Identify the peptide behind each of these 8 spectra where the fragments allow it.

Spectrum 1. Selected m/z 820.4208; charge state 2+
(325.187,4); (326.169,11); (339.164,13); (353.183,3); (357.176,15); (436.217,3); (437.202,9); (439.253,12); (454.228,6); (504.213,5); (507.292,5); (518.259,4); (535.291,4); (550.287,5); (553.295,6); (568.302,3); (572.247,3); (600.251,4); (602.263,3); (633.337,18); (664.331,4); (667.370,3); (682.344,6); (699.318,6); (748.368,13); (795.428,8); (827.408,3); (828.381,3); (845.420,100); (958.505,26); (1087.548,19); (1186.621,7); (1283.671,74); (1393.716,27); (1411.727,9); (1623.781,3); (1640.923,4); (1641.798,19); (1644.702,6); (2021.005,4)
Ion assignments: 633.34: y(5), 748.37: y(6), 845.42: y(7), 958.51: y(8), 1087.55: y(9), 1186.62: y(10), 1283.67: y(11), 1411.73: y(12), 357.18: b(3), 454.23: b(4), 553.30: b(5), 682.34: b(6), 795.43: b(7), 1393.72: y(12)-H2O, 339.16: b(3)-H2O, 436.22: b(4)-H2O, 437.20: b(4)-NH3, 535.29: b(5)-H2O, 664.33: b(6)-H2O, 325.19: internal VQP, 326.17: internal PVE, 439.25: internal PVEL, 600.25: internal PN(deam)C(cam)NL, 699.32: internal PN(deam)C(cam)NLV
Suggested sequence: EVQPVELPN(deam)C(cam)NLVK (90%); else EVQPVELPNC(cam)N(deam)LVK (5%)
The site of the modification is ambiguous.

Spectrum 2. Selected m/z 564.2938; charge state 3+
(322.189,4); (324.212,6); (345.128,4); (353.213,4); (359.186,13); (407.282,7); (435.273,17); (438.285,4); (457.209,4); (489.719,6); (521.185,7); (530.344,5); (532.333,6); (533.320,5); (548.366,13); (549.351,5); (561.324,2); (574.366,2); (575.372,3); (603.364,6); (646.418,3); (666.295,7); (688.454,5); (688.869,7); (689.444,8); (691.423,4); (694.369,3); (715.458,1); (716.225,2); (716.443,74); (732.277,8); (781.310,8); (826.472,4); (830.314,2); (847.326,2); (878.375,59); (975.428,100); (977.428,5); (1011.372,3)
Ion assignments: 666.30: y(5), 878.38: y(7), 975.43: y(8), 322.19: b(3), 435.27: b(4), 716.44: b(7), 530.34: b(5)-H2O, 688.45: a(7)
Suggested sequence: IAHILPAPPDC(cam)FPDK (99%)

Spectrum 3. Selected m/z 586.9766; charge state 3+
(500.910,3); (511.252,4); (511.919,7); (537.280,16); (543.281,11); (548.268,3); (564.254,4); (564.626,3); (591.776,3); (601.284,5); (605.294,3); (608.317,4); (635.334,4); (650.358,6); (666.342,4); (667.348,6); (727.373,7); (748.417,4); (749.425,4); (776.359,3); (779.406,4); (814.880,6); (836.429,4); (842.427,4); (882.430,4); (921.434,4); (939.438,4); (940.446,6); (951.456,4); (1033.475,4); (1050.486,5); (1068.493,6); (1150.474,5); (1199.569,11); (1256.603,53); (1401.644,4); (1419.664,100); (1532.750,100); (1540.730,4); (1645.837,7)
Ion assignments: 543.28: y(5), 727.37: y(7), 1199.57: y(11), 1256.60: y(12), 1419.66: y(13), 1532.75: y(14), 1645.84: y(15), 1068.49: y(10)-NH3, 591.78: y(11)-NH3++, 1401.64: y(13)-H2O
Suggested sequence: LLIYGNSN(deam)RPSGVPDR (30%); else LLIYGN(deam)SNRPSGVPDR (10%)
The site of the modification is ambiguous.

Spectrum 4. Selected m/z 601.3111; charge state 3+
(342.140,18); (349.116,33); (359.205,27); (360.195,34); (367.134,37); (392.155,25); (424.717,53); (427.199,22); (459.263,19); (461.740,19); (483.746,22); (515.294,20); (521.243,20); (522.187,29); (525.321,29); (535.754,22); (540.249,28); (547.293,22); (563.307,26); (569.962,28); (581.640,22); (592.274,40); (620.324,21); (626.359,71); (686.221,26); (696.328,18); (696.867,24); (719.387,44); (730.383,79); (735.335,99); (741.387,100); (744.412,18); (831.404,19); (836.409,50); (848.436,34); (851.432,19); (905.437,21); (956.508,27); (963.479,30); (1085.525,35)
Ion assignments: 626.36: y(6), 741.39: y(7), 521.24: b(5), 620.32: b(6), 719.39: b(7), 360.20: b(7)++, 848.44: b(8), 424.72: b(8)++, 831.40: b(8)-NH3
Suggested sequence: KD(-h2o)GTHVVENVDATHIGK (20%); else KDGT(-h2o)HVVENVDATHIGK (15%)
The site of the modification is ambiguous.

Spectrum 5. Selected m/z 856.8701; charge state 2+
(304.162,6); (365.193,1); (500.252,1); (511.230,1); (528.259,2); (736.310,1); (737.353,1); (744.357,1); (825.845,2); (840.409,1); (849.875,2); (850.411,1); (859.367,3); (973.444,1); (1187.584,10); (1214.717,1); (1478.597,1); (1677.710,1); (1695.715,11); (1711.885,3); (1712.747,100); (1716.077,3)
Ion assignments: 304.16: y(2), 736.31: y(11)++, 1712.75: parent
Suggested sequence: QLHEYETELEDER with a sodium ion in place of a proton (+21.982 Da); the site is not settled (40%)

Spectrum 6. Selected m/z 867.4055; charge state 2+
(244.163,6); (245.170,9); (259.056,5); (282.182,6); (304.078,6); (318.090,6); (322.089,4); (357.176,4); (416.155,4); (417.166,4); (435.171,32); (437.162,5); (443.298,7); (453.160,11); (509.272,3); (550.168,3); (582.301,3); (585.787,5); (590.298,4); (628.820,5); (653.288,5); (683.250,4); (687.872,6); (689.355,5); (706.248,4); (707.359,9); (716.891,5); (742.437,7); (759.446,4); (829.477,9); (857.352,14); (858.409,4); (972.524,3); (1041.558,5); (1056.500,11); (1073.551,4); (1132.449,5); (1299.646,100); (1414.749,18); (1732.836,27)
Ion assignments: 244.16: y(2), 443.30: y(4), 742.44: y(7), 829.48: y(8), 1073.55: y(10), 1299.65: y(12), 322.09: b(2), 435.17: b(3), 304.08: b(2)-H2O, 417.17: b(3)-H2O, 858.41: parent-H2O++
Suggested sequence: C(cys)VLPEEDSGELAKPK (90%)

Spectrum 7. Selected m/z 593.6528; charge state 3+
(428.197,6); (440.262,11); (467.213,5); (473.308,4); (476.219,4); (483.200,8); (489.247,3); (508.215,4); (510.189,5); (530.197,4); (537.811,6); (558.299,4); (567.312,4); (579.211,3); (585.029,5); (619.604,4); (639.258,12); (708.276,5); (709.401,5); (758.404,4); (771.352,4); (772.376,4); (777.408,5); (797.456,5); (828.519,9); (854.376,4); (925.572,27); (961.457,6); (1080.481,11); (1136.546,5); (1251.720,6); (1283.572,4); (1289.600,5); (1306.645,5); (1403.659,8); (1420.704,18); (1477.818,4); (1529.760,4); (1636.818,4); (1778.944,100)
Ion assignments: 473.31: y(4), 828.52: y(7), 925.57: y(8), 639.26: b(5), 854.38: b(7), 476.22: b(8)++, 1080.48: b(9), 1306.65: b(11), 1420.70: b(12), 1251.72: y(11)-NH3, 708.28: b(6)-H2O, 467.21: b(8)-H2O++, 1289.60: b(11)-NH3, 1403.66: b(12)-NH3, 1778.94: parent, 567.31: internal PEILN
Suggested sequence: FD(-h2o)EHQSKPEILNLVK (25%); else FDE(-h2o)HQSKPEILNLVK (10%)
The site of the modification is ambiguous.

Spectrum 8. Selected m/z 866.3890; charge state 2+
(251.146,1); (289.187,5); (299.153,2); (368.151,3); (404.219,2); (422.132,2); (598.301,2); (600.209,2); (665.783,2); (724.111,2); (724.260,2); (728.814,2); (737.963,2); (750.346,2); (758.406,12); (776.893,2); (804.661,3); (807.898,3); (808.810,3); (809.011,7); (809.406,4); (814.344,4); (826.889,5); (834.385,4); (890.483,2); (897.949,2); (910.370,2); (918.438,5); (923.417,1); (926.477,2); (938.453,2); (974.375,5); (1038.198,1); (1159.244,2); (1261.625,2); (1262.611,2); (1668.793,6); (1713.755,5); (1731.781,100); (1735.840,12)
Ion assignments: 289.19: y(3), 404.22: y(4), 758.41: y(8), 918.44: y(9), 1261.63: y(12), 600.21: b(5), 814.34: b(7), 974.38: b(8), 750.35: b(7)-CH4SO, 910.37: b(8)-CH4SO, 1731.78: parent
Suggested sequence: DAM(ox)HETLC(cam)PGVTDAAK (75%); else DAMH(ox)ETLC(cam)PGVTDAAK (15%)
The site of the modification is ambiguous.

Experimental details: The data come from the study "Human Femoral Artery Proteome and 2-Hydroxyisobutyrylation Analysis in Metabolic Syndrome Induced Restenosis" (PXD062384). Biological source: Homo sapiens. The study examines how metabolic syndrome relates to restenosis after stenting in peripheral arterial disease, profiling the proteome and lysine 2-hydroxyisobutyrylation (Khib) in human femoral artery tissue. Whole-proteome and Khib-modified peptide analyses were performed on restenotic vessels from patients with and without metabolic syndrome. Tissue ground in liquid nitrogen, lysed in Triton X-100 buffer with protease inhibitors, acetone precipitated, trypsin digested, reduced and alkylated, desalted on Strata X SPE; Khib peptide enrichment for the modification analysis; timsTOF Pro LC-MS/MS. Protease for the digest: trypsin. Acquisition instrument: timsTOF Pro. Multiply charged fragments may be listed at their singly charged m/z, since the data were charge-deconvoluted.